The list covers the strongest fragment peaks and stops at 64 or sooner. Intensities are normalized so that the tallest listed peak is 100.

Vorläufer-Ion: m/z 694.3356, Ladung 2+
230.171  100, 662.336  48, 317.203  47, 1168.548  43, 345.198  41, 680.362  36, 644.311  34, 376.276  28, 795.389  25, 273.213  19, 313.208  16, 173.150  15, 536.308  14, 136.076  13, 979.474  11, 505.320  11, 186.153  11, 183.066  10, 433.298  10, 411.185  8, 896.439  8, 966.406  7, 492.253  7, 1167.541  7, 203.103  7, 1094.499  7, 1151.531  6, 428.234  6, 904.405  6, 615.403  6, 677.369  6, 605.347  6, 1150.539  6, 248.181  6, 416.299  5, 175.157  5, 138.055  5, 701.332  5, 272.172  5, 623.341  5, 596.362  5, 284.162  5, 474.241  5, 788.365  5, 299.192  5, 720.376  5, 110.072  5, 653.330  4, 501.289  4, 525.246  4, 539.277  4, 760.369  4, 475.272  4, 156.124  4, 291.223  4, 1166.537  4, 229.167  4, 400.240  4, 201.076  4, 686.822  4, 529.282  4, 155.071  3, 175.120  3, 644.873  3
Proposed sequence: [TMT6plex]-DM[Oxidation]TN[Deamidated]GSC[Carbamidomethyl]K[TMT6plex] (confident)
Explained intensity: 55% | Bond coverage: 7 of 7 | Precursor neutral mass: 1386.657 Da | Order taken from the database: none
Peak annotations: 230.171 is intact tag, 317.203 is a1+, 345.198 is b1+, 376.276 is y1+, 428.234 is b2-CH4SO+, 529.282 is b3-CH4SO+, 536.308 is y2+, 623.341 is y3+, 644.311 is b4-CH4SO+, 662.336 is p-CH4SO++, 680.362 is y4+, 701.332 is b5-CH4SO+, 788.365 is b6-CH4SO+, 795.389 is y5+, 896.439 is y6+, 979.474 is y7-CH4SO+

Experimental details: The sample material stems from Mus musculus. Recorded for this sample: strain: C57BL/6J; material: pancreatic islets.